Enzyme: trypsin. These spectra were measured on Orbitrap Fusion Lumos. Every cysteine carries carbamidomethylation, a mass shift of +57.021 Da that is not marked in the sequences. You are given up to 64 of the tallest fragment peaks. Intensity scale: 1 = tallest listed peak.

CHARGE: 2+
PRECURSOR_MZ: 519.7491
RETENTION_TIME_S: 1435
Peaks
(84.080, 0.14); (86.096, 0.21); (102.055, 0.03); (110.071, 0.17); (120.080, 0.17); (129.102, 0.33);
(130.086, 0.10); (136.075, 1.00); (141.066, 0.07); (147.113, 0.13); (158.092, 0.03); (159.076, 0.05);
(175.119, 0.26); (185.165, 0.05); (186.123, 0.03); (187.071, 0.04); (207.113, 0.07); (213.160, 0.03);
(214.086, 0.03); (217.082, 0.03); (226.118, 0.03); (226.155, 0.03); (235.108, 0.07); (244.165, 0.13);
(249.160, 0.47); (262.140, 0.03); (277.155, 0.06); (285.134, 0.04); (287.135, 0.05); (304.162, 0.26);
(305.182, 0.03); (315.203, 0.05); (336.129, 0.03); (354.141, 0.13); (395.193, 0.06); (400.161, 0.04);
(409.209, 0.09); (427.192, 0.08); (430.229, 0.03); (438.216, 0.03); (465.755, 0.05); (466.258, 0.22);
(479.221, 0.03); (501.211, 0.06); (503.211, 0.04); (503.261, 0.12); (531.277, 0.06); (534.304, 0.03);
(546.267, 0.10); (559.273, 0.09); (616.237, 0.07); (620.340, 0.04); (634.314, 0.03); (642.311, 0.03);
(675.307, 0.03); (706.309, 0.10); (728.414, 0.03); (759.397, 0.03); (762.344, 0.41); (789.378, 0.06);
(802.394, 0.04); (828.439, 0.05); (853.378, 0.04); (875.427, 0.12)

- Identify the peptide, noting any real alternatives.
  YLSEHFDK
Posterior probability: 99%
Other candidates: none close

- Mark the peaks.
  136.075 [imm Y], 249.160 [a2+], 762.344 [y6+], 129.102 [y1-H2O+], 86.096 [imm L/I], 110.071 [imm H], 120.080 [imm F], 84.080 [imm K-NH3], 147.113 [y1+], 354.141 [int. SEH], 875.427 [y7+], 130.086 [y1-NH3+], 546.267 [y4+], 409.209 [y3+], 277.155 [b2+], 501.211 [int. SEHF], 285.134 [int. HF], 400.161 [int. HFD], 262.140 [y2+], 217.082 [int. SE], 336.129 [int. SEH-H2O], 675.307 [y5+], 438.216 [y7++], 102.055 [imm E]
Probable second peptide in the scan: ADFM(+15.99)EDAPK (2+, m/z 520.22): 187.071 [b2+], 244.165 [y2+], 315.203 [y3+], 430.229 [y4+], 559.273 [y5+], 706.309 [y6+], 853.378 [y7+]